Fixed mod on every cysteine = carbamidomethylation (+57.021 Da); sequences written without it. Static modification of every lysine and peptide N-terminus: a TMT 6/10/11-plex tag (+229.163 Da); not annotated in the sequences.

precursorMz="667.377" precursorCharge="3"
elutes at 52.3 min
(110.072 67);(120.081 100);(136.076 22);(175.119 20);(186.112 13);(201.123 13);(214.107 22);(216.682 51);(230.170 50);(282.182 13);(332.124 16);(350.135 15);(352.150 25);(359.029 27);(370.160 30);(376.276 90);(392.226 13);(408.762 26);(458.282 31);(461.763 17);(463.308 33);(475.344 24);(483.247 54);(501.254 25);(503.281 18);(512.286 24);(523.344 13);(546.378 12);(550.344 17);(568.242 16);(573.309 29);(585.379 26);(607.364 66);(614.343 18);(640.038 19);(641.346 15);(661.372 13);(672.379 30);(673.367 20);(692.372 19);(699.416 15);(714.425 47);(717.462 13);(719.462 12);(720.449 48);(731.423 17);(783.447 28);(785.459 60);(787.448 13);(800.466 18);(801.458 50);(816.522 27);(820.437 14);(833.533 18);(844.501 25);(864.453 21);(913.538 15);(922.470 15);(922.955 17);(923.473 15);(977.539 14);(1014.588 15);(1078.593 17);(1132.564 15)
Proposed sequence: IDDVLHTLTGAM(+15.99)SLLR - high, 99%
Cleavages seen: 8 of 15
Observed mass: 1999.109 Da
Marked peaks: immonium H (110.072), b5 (785.459), cleaved tag (230.170), b2 (458.282), b4 (672.379), b3 (573.309), b7^2 (512.286), y8 (864.453), y1 (175.119), y8-CH4SO (800.466), b7-H2O^2 (503.281), b6^2 (461.763), y10 (1078.593), y7-CH4SO (699.416), y10-CH4SO (1014.588), y9 (977.539), parent-H2O^3 (661.372)

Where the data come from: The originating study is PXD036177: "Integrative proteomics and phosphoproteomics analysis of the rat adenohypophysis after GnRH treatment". Sample organism: Rattus norvegicus. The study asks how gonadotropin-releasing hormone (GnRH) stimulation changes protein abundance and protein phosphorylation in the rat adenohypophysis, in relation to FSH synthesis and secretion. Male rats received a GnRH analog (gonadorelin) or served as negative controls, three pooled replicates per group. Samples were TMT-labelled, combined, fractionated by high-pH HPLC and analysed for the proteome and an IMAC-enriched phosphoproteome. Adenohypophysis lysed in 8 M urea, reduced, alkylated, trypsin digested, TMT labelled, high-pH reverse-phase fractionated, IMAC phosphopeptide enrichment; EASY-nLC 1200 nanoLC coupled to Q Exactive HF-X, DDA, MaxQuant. Sample details: material: adenohypophysis; multiplexed conditions: negative control and GnRH (gonadorelin) treated. The enzyme used for digestion was trypsin. Peptides were fragmented with HCD.